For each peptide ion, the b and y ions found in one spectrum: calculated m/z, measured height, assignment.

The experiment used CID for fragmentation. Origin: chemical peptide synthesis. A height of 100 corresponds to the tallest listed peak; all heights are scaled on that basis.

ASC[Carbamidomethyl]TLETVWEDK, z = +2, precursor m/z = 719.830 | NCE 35
262.140 11 y2+
319.107 3 b3+
391.182 20 y3+
420.155 4 b4+
533.239 21 b5+
577.262 100 y4+
640.795 51 y10++
662.281 18 b6+
676.330 22 y5+
684.311 5 y11++
763.329 7 b7+
777.378 54 y6+
862.398 31 b8+
906.420 79 y7+
1019.504 30 y8+
1048.477 15 b9+
1120.552 26 y9+
1177.519 11 b10+
1280.583 2 y10+
1292.546 5 b11+

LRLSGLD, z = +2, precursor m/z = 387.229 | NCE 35
134.045 33 y1+
247.129 4 y2+
270.192 9 b2+
304.150 3 y3+
320.711 17 b6++
470.309 9 b4+
504.266 8 y5+
527.330 9 b5+
640.414 100 b6+

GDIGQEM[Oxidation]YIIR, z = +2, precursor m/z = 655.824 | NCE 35
286.140 10 b3+
288.203 48 y2+
343.161 9 b4+
401.287 26 y3+
471.220 23 b5+
484.747 9 y7++
513.258 59 y8++
564.350 32 y4+
569.800 97 y9++
600.262 17 b6+
627.313 3 y10++
711.386 40 y5+
747.298 14 b7+
840.428 90 y6+
910.361 15 b8+
968.487 31 y7+
1023.445 38 b9+
1025.508 100 y8+
1136.529 43 b10+
1138.593 1 y9+

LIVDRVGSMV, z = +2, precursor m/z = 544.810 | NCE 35
227.175 21 b2+
249.127 4 y2+
326.244 3 b3+
336.159 3 y3+
393.180 4 y4+
420.751 2 b8++
431.726 9 y8++
441.271 2 b4+
486.271 26 b9++
488.268 3 y9++
492.249 7 y5+
597.372 8 b5+
648.350 4 y6+
696.440 14 b6+
753.462 10 b7+
763.377 18 y7+
840.494 11 b8+
862.445 100 y8+
971.534 7 b9+
975.529 2 y9+